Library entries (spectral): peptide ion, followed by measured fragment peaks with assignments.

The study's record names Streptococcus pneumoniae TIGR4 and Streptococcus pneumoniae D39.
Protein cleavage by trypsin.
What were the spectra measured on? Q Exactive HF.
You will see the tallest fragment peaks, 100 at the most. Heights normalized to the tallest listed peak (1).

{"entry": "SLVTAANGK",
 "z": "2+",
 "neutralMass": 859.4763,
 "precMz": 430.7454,
 "msms": [[72.081,0.17,"imm. V"],[73.047,0.24],[84.081,0.08,"imm. K-NH3"],[86.097,0.24,"imm. L/I"],[87.055,0.07,"imm. N"],[91.058,0.39],[98.985,0.12],[129.102,0.16,"y1-H2O"],[130.086,0.08,"y1-NH3"],[136.076,0.06],[147.113,0.12,"y1"],[149.045,0.25],[150.045,0.11],[167.055,0.27],[173.128,1.00,"a2"],[175.119,0.08],[201.122,0.34,"b2"],[204.134,0.07,"y2"],[221.961,0.10],[225.042,0.10],[301.151,0.05,"y3-NH3"],[318.174,0.11,"y3"],[341.014,0.13],[342.017,0.39],[343.015,0.21],[344.981,0.10],[359.024,0.35],[360.028,0.98],[361.026,0.68],[362.022,0.09],[372.190,0.07,"y4-NH3"],[389.210,0.10,"y4"],[460.240,0.08,"y5"],[561.283,0.09]]}
Confidence in the match: high, 99%

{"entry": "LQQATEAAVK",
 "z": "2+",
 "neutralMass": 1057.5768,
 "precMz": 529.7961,
 "msms": [[73.937,0.04],[84.065,0.10],[86.097,1.00,"imm. L/I"],[101.071,0.10,"imm. Q"],[129.096,0.24],[130.087,0.08,"y1-NH3"],[131.118,0.57],[143.117,0.04],[146.092,0.02],[147.113,0.30,"y1"],[155.081,0.02],[171.121,0.26],[172.113,0.03],[173.057,0.03],[175.119,0.14],[185.165,0.03],[197.130,0.03],[199.143,0.03],[200.105,0.03],[201.125,0.04],[208.097,0.12],[212.104,0.03],[214.156,0.03,"a2"],[221.089,0.03],[225.130,0.27],[226.121,0.05],[229.118,0.03],[240.098,0.10],[242.148,0.39,"b2"],[244.129,0.05],[246.179,0.10,"y2"],[260.197,0.30],[270.181,0.48],[272.124,0.32,"internal-EAA"],[273.124,0.03],[284.124,0.07,"internal-ATE-H2O"],[285.132,0.03],[286.182,0.03],[302.135,0.09,"internal-ATE"],[303.211,0.04],[311.139,0.03],[317.220,0.12,"y3"],[336.197,0.06],[355.231,0.10],[359.264,0.10],[370.202,0.06],[371.195,0.04,"internal-EAAV"],[373.170,0.09,"internal-ATEA"],[383.264,0.04],[388.256,0.18,"y4"],[389.253,0.03],[394.174,0.03],[394.736,0.09],[400.220,0.06,"y8-H2O++"],[412.183,0.05],[413.173,0.04],[426.196,0.05],[430.305,0.04],[444.219,0.07],[454.227,0.04],[455.733,0.04],[464.253,0.17,"y9-H2O++"],[464.749,0.09,"y9-NH3++"],[466.207,0.03],[483.216,0.05],[484.202,0.10],[501.239,0.03],[517.299,0.07,"y5"],[537.216,0.03],[554.252,0.08],[555.245,0.09],[560.353,0.26],[561.348,0.04],[572.262,0.05],[612.265,0.03],[618.346,0.14,"y6"],[653.341,0.03],[671.367,0.07,"y7-H2O"],[689.387,0.48,"y7"],[788.458,0.10],[799.425,0.05,"y8-H2O"],[800.396,0.10],[817.443,0.14,"y8"],[818.427,0.06],[928.453,0.04]]}
Confidence in the match: high, 99%

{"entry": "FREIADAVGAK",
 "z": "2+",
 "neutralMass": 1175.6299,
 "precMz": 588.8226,
 "msms": [[84.081,0.59,"imm. K-NH3"],[129.102,0.96,"y1-H2O"],[130.086,0.87,"y1-NH3"],[138.847,0.22],[147.112,0.99,"y1"],[218.150,0.38,"y2"],[253.961,0.25],[275.172,0.99,"y3"],[445.280,0.25,"y5"],[732.365,1.00,"b6"],[803.391,0.88,"b7"],[874.487,0.38],[959.490,0.45,"b9"],[1002.541,0.30,"a10"],[1030.543,0.36,"b10"]]}
Confidence in the match: high, 99%

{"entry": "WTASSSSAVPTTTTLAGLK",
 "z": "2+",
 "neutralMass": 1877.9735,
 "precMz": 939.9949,
 "msms": [[130.066,0.12],[159.092,0.20,"imm. W"],[170.096,0.06],[215.118,0.05],[228.095,0.06],[253.098,0.14],[260.137,0.07,"a2"],[270.121,0.18,"b2-H2O"],[282.145,0.05],[288.135,0.11,"b2"],[297.122,0.04],[311.145,0.04],[341.160,0.14,"b3-H2O"],[342.159,0.05],[383.186,0.06],[384.148,0.06],[388.259,0.10,"y4"],[429.187,0.05],[466.232,0.05],[484.237,0.08],[501.351,0.09],[556.239,0.06],[592.249,0.04],[597.316,0.05],[602.391,0.09,"y6"],[615.328,0.05],[686.363,0.06],[703.439,0.06,"y7"],[725.360,0.06],[804.498,0.07,"y8"],[876.873,0.07],[1002.586,1.00,"y10"],[1101.645,0.14,"y11"],[1172.682,0.07,"y12"],[1259.710,0.08,"y13"],[1346.706,0.07],[1520.796,0.08,"y16"]]}
Confidence in the match: high, 99%